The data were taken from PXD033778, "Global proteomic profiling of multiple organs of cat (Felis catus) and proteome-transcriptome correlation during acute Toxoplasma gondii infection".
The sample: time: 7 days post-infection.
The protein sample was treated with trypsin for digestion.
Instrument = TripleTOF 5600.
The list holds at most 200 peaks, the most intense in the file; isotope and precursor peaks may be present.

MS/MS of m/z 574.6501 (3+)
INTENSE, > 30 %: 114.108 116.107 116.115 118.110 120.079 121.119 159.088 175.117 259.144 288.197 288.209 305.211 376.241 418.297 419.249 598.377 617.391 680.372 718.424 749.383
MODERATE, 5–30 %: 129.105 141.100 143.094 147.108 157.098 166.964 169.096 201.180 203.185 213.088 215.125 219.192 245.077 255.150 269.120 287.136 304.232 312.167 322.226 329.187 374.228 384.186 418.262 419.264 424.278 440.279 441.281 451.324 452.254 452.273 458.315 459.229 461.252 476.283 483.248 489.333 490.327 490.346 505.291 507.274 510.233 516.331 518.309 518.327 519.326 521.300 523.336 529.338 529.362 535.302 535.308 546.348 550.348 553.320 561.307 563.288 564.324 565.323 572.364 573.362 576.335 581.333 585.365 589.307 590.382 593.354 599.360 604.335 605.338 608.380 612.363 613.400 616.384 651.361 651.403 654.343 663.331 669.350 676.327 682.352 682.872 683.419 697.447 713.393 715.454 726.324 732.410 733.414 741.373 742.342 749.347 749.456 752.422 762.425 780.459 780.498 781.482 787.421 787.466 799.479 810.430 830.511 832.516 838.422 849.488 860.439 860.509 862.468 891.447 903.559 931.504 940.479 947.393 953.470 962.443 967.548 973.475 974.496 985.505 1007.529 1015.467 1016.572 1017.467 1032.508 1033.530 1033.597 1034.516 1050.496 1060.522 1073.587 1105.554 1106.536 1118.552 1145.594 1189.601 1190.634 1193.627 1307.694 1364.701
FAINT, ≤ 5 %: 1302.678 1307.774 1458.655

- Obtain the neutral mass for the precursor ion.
  1720.928 Da, where the mass equals 3 times (m/z − 1.00728).

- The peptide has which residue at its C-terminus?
  The residue is arginine (R).

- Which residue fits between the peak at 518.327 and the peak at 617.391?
  gap=99.064; residue=valine (V); residue mass=99.068

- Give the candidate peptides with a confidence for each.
  [iTRAQ8plex]-NVVDQIWSFGPR, probability 98%

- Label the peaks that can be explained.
  175.117 y1, 329.187 y3, 563.288 y5, 749.383 y6, 862.468 y7, 419.249 b1, 518.327 b2, 617.391 b3, 732.410 b4, 255.150 y2-17, 312.167 y3-17, 459.229 y4-17, 973.475 y8-17, 490.327 a2, 159.088 W immonium, 305.211 whole tag, 114.108 reporter, 116.107 reporter, 116.115 reporter, 118.110 reporter, 121.119 reporter, 733.414 b4 13C